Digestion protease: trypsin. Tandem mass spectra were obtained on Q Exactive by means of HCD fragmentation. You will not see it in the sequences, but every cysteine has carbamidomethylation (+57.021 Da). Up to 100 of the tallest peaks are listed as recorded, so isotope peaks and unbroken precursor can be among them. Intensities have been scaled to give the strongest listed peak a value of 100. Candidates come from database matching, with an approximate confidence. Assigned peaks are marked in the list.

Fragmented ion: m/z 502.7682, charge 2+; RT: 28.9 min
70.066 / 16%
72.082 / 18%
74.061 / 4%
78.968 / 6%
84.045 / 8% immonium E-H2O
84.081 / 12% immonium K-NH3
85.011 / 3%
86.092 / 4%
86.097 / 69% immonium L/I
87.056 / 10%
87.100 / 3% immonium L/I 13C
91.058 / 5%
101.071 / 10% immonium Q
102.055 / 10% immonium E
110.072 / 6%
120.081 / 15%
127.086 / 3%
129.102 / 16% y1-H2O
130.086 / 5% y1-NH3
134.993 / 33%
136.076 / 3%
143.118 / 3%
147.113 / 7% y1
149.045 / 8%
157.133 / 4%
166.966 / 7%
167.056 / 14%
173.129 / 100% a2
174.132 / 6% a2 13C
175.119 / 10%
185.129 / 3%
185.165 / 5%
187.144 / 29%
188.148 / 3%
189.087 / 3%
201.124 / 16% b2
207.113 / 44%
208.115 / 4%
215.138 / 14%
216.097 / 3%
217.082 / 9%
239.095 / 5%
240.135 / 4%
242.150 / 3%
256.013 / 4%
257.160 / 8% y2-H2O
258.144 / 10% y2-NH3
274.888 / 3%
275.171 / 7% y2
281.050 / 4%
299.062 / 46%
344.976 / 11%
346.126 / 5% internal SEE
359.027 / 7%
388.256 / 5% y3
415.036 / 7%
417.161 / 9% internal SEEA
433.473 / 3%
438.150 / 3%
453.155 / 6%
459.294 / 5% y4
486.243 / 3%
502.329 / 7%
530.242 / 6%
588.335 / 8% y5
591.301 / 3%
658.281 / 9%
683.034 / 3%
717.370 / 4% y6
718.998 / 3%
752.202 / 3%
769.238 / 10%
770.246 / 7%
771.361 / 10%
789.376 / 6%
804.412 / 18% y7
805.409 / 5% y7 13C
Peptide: SLSEEALQK (very strong)
Theoretical neutral mass: 1003.5186 Da; Mass error: +3.2 ppm; Matched intensity: 43%; Backbone bonds with an ion: 7 of 8